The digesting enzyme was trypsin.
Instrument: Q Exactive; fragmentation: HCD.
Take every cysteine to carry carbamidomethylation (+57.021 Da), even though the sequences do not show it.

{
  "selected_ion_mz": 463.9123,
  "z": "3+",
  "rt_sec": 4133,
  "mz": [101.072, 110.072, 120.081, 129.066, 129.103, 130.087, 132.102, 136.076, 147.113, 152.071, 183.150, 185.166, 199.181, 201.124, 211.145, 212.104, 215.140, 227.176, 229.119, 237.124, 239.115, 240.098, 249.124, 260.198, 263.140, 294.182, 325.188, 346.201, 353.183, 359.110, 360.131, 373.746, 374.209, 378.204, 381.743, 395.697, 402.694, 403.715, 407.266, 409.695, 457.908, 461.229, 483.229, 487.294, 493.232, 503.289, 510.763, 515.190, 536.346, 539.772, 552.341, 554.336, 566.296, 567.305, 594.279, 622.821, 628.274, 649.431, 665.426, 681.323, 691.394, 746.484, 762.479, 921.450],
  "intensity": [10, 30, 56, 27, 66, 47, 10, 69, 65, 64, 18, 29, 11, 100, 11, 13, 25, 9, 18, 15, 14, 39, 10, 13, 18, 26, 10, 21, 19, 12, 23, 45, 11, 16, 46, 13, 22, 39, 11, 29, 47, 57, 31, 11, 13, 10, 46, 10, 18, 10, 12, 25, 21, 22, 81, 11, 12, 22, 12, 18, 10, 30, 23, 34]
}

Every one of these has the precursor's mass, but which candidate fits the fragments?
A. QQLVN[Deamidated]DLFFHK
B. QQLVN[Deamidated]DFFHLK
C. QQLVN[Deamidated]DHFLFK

Answer: C, QQLVN[Deamidated]DHFLFK. Matched b and y ions per candidate: 8 for A, 9 for B and 11 for C.

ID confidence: 99%
Explained peaks:
m/z 101.072: a1
m/z 110.072: imm(H)
m/z 120.081: imm(F)
m/z 129.103: y1-18
m/z 130.087: y1-17
m/z 147.113: y1
m/z 239.115: b2-18
m/z 240.098: b2-17
m/z 294.182: y2
m/z 346.201: y5^2+
m/z 353.183: b3-17
m/z 403.715: y6^2+
m/z 407.266: y3
m/z 409.695: b7-18^2+
m/z 457.908: parent-18^3+
m/z 461.229: y7^2+
m/z 483.229: b8-18^2+
m/z 510.763: y8^2+
m/z 515.190: int(N[Deamidated]DHF)
m/z 539.772: b9-18^2+
m/z 554.336: y4
m/z 566.296: b5-18
m/z 567.305: y9^2+
m/z 622.821: y10-17^2+
m/z 681.323: b6-18
m/z 691.394: y5
m/z 921.450: y7